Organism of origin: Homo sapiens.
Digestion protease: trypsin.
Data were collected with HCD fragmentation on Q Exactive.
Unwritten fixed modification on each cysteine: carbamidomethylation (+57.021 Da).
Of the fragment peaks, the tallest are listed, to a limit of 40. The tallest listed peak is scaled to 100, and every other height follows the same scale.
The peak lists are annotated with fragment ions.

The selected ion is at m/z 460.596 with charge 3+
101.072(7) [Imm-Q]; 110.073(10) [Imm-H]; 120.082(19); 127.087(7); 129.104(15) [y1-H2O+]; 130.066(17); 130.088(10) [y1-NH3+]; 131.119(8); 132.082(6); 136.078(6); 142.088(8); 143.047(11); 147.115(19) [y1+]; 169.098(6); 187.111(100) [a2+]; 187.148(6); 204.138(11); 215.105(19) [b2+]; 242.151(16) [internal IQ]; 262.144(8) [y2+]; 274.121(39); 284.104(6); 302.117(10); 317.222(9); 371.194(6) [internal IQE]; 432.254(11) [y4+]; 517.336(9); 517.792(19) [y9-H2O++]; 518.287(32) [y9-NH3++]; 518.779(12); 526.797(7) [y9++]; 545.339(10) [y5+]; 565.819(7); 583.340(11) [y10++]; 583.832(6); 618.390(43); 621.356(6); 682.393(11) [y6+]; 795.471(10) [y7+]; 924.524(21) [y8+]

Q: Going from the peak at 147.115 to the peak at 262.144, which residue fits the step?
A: They sit 115.029 apart, and that matches aspartate (D) (residue mass 115.027).

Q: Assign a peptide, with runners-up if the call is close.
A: DVIQELHLGLDK (0.99)